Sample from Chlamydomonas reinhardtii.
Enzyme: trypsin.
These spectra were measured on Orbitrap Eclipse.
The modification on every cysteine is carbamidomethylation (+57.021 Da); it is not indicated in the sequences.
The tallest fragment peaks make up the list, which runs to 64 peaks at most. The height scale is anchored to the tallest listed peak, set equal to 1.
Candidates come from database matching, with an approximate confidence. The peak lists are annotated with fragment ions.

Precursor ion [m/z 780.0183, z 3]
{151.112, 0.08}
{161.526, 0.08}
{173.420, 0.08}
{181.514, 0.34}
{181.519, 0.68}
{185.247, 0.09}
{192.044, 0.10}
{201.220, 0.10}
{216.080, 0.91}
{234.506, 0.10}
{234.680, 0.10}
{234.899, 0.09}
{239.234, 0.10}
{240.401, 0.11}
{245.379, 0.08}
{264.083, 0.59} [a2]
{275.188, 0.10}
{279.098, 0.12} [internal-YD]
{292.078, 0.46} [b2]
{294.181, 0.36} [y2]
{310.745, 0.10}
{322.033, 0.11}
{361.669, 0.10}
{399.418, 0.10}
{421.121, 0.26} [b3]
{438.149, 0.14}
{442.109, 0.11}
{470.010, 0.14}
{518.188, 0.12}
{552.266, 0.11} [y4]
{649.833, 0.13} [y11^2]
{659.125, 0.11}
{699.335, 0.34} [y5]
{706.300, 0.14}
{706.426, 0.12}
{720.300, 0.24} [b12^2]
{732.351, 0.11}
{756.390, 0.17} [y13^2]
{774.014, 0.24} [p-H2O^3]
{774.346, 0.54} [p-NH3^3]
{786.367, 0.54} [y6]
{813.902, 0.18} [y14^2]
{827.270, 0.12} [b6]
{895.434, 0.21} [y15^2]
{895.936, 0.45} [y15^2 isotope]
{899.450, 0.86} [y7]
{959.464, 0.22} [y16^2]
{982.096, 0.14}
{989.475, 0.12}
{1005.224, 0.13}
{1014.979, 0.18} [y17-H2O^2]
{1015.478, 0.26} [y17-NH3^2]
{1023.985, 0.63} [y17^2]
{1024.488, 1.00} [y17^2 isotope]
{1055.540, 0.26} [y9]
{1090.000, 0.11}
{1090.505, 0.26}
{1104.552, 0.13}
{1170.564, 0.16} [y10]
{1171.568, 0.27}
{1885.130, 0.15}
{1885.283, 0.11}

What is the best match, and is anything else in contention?
CMEQYDVNKDGVISFEEFK [99%]

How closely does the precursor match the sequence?
m/z (calc) = 780.0171; error = +1.6 ppm.